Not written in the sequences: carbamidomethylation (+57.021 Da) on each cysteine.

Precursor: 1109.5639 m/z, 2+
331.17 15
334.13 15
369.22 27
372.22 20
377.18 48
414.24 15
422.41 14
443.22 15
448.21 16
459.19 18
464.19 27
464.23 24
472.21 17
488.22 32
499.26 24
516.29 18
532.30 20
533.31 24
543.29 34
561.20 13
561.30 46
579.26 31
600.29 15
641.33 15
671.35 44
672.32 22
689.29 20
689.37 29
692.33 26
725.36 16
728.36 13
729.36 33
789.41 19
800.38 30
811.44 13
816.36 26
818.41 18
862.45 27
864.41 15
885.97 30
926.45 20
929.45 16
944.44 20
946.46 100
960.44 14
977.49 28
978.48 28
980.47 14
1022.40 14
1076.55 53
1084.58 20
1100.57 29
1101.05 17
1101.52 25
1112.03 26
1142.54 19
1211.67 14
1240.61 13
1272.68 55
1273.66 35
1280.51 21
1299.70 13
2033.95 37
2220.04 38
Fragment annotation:
mz,ion
464.23,y4
579.26,y5 +D
692.33,y6 +I
862.45,y8 +AV
977.49,y9 +N[Deamidated]
1076.55,y10 +V
1272.68,y12 +PV
885.97,y16++
377.18,b4
448.21,b5 +A
561.30,b6 +L
689.37,b7 +Q
818.41,b8 +E
946.46,b9 +Q
960.44,y9-NH3
543.29,b6-H2O
671.35,b7-H2O
800.38,b8-H2O
929.45,b9-NH3
533.31,a6
1100.57,prec-H2O++
1101.05,prec-NH3++
Assignment: ASAFALQEQPVVN[Deamidated]AVIDDTTK [99%]
Mods: deamidation on N13 | Calculated mass: 2217.1165 Da | Precursor mass error: -1.5 ppm | Backbone bonds with an ion: 12 of 20 | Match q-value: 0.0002 | Protein: Dihydrolipoyllysine-residue succinyltransferase component of 2-oxoglutarate dehydrogenase complex, mitochondrial (DLST, P36957) | Position in protein: 287-307 | Species: Homo sapiens | Residues the ladder does not order: A1-F4, P10-V11, A14-V15, D18-K21

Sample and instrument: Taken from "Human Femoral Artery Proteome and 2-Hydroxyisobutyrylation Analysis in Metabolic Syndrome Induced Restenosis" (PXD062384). The sample was taken from Homo sapiens. enzyme=trypsin. Measured on timsTOF Pro. Fragments with a clear isotope pattern were recalculated as singly charged ions.